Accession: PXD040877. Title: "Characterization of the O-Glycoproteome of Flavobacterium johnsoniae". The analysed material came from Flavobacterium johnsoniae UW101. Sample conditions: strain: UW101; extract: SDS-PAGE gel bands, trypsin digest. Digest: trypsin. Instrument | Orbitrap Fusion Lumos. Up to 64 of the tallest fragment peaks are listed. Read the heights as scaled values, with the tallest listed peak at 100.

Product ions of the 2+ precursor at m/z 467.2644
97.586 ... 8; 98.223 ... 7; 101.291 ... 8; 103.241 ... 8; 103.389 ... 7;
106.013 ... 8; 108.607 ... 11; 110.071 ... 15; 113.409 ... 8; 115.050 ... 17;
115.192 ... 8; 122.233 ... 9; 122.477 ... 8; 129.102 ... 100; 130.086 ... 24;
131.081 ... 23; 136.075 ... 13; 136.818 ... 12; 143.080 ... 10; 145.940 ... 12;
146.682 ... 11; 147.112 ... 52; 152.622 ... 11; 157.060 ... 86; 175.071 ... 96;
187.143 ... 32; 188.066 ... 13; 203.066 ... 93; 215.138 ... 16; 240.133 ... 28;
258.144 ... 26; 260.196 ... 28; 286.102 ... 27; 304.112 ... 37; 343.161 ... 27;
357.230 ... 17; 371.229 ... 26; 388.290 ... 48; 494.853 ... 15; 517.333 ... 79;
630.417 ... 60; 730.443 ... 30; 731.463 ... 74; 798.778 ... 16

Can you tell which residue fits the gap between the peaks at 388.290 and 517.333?
gap=129.043; residue=glutamate (E); residue mass=129.043

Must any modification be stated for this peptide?
No modifications to list.

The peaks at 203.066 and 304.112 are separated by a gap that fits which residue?
The peaks are 101.046 apart, matching threonine (T) with residue mass 101.048.

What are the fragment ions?
147.112: y1
260.196: y2
388.290: y3
517.333: y4
630.417: y5
731.463: y6
203.066: b2
304.112: b3
129.102: y1-H2O
130.086: y1-NH3
357.230: y6-H2O^2+
286.102: b3-H2O
175.071: a2
187.143: internal-TI-CO
215.138: internal-TI
240.133: internal-EK-H2O
258.144: internal-EK
371.229: internal-IEK

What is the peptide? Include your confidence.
{"SDTIEKIK": 0.99}

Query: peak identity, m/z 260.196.
m/z 260.196: y2, the last 2 residues (IK), charge 1+.